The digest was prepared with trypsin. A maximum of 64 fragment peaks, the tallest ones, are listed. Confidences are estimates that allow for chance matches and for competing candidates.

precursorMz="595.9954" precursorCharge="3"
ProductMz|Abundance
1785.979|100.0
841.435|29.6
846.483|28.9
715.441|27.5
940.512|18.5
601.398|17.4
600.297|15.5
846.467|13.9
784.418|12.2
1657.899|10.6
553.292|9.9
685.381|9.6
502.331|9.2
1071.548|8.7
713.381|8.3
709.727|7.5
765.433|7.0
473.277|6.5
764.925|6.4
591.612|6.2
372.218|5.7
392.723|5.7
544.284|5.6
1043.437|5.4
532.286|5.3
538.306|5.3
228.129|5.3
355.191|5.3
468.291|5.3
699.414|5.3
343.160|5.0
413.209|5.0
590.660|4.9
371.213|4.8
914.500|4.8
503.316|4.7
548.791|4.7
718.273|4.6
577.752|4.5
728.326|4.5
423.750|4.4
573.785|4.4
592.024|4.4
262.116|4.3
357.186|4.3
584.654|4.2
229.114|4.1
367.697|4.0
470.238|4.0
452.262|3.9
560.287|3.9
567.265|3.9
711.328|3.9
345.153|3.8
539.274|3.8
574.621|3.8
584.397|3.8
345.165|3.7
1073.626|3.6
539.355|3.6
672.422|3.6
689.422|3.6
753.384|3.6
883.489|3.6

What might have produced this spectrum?
KENLDIAGVMNVLNKK
Estimated confidence: almost certain, 99%

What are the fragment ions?
int NLD at 343.160; y3-NH3+ at 372.218; y7++ at 423.750; y8++ at 473.277; y4+ at 502.331; b5+ at 600.297; y5+ at 601.398; a6+ at 685.381; b6+ at 713.381; y6+ at 715.441; y14++ at 764.925; y14++ isotope at 765.433; b7+ at 784.418; b8+ at 841.435; y7+ at 846.483; b9+ at 940.512; b10+ at 1071.548; y10+ at 1073.626; y15+ at 1657.899; p+ at 1785.979

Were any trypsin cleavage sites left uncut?
The number of missed sites is 2: after K1 and K15.

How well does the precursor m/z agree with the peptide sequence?
m/z (calc) = 596.0012; error = -9.8 ppm.